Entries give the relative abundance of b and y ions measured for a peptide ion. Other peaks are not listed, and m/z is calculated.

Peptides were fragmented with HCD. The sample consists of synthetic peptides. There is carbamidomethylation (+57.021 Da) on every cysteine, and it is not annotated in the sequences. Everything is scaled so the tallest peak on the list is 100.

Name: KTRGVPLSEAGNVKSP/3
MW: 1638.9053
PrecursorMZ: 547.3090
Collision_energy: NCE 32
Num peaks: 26
116.07 96 y_1
203.10 100 y_2
271.67 6 b_5++
320.20 44 b_6++
331.20 20 y_3
376.74 70 b_7++
420.26 30 b_8++
430.27 6 y_4
484.78 44 b_9++
520.30 36 b_10++
542.34 48 b_5
544.31 6 y_5
548.81 18 b_11++
549.79 4 y_11++
601.33 24 y_6
605.83 62 b_12++
655.36 52 b_13++
672.37 22 y_7
719.41 24 b_14++
752.48 34 b_7
762.93 36 b_15++
801.41 10 y_8
839.51 8 b_8
888.44 20 y_9
968.55 12 b_9
1210.65 6 b_12

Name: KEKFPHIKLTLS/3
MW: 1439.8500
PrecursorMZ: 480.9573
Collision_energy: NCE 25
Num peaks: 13
106.05 56 y_1
219.13 22 y_2
384.21 33 b_6++
440.76 17 b_7++
454.78 11 y_8++
504.80 6 b_8++
533.31 6 b_4
561.36 39 y_5
592.36 22 y_10++
611.87 61 b_10++
656.88 61 y_11++
668.41 100 b_11++
674.44 22 y_6

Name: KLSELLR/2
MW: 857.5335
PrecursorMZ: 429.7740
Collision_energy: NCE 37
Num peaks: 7
175.12 34 y_1
242.19 4 b_2
288.20 5 y_2
401.29 17 y_3
530.33 10 y_4
617.36 100 y_5
730.45 78 y_6

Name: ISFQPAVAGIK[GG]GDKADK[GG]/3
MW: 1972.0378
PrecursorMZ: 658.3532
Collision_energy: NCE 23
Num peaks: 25
201.12 10 b_2
261.16 5 y_1
348.19 1 b_3
376.18 2 y_2
447.22 1 y_3
476.25 10 b_4
495.25 3 y_7++
551.80 2 y_8++
580.31 2 y_9++
615.83 4 y_10++
665.36 2 y_11++
700.88 2 y_12++
743.41 2 b_7
747.36 6 y_6
749.40 100 y_13++
763.92 1 b_14++
813.43 10 y_14++
814.45 2 b_8
856.95 1 b_16++
886.97 31 y_15++
930.48 29 y_16++
989.50 3 y_7
1159.61 2 y_9
1230.64 2 y_10
1497.80 1 y_13

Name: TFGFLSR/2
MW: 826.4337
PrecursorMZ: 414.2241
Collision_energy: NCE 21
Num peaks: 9
175.12 1 y_1
249.12 22 b_2
262.15 2 y_2
306.14 4 b_3
363.70 6 y_6++
375.24 7 y_3
522.30 6 y_4
579.32 100 y_5
726.39 6 y_6

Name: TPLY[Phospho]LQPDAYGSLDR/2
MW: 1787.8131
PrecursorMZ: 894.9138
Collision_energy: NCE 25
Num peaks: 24
175.12 5 y_1
199.11 5 b_2
290.15 2 y_2
312.19 9 b_3
403.23 1 y_3
490.26 2 y_4
547.28 9 y_5
555.22 30 b_4
668.31 20 b_5
710.35 6 y_6
781.38 12 y_7
795.86 4 y_13++
796.36 47 b_6
844.39 15 y_14++
896.41 4 y_8
993.46 100 y_9
1008.44 3 b_8
1079.48 2 b_9
1121.52 23 y_10
1234.61 21 y_11
1242.54 2 b_10
1477.64 8 y_12
1590.72 2 y_13
1614.71 1 b_14

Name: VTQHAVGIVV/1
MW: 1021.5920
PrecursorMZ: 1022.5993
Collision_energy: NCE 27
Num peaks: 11
329.18 2 b_3
466.24 29 b_4
537.28 100 b_5
557.37 2 y_6
636.35 85 b_6
693.37 57 b_7
694.42 16 y_7
806.45 92 b_8
822.48 3 y_8
905.52 58 b_9
923.53 4 y_9

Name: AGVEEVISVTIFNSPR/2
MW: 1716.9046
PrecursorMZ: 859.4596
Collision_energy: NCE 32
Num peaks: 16
175.12 5 y_1
228.13 12 b_3
357.18 14 b_4
359.20 6 y_3
473.25 8 y_4
486.22 23 b_5
585.29 20 b_6
620.32 20 y_5
733.40 13 y_6
785.40 7 b_8
834.45 64 y_7
933.52 72 y_8
1020.55 100 y_9
1133.63 68 y_10
1232.70 19 y_11
1361.74 10 y_12

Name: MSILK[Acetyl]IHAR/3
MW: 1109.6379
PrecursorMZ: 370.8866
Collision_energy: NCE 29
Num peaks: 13
175.12 20 y_1
192.11 2 y_3++
219.08 8 b_2
246.16 24 y_2
248.65 2 y_4++
333.71 36 y_5++
383.21 51 y_3
390.25 61 y_6++
446.79 5 y_7++
490.31 7 y_8++
496.30 88 y_4
666.40 89 y_5
779.49 100 y_6

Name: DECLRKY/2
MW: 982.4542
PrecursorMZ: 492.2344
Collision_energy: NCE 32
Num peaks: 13
182.08 16 y_1
245.08 20 b_2
310.18 11 y_2
370.20 43 y_5++
401.70 2 b_6++
405.11 12 b_3
434.72 25 y_6++
466.28 23 y_3
579.36 42 y_4
674.29 9 b_5
739.39 100 y_5
802.39 11 b_6
868.43 4 y_6

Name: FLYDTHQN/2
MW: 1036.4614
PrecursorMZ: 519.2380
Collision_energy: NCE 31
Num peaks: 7
261.12 14 y_2
261.16 27 b_2
398.18 28 y_3
499.23 36 y_4
614.25 33 y_5
777.32 100 y_6
890.40 20 y_7

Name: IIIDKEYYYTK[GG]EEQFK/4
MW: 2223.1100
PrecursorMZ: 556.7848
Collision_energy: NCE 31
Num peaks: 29
147.11 36 y_1
227.18 77 b_2
294.18 46 y_2
340.67 2 y_5++
422.24 18 y_3
461.74 26 y_6++
512.26 54 y_7++
519.78 3 b_8++
551.28 48 y_4
590.62 3 y_12+++
593.79 30 y_8++
628.96 44 y_13+++
666.65 57 y_14+++
675.32 11 y_9++
680.33 100 y_5
704.35 23 y_15+++
712.42 3 b_6
756.85 11 y_10++
821.38 8 y_11++
875.49 5 b_7
885.42 26 y_12++
922.46 47 y_6
942.94 55 y_13++
999.48 10 y_14++
1023.51 47 y_7
1038.55 4 b_8
1186.57 17 y_8
1349.64 4 y_9
1512.70 4 y_10

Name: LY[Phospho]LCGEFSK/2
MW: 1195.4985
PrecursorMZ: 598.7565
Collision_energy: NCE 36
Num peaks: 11
147.11 18 y_1
234.14 32 y_2
357.12 100 b_2
381.21 38 y_3
470.21 17 b_3
510.26 6 y_4
567.28 39 y_5
727.31 45 y_6
816.30 2 b_6
840.39 57 y_7
1083.42 27 y_8

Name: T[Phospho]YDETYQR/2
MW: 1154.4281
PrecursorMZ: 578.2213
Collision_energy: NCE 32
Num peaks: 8
175.12 12 y_1
303.18 8 y_2
466.24 21 y_3
487.71 4 y_7++
567.29 34 y_4
696.33 100 y_5
811.36 82 y_6
974.42 53 y_7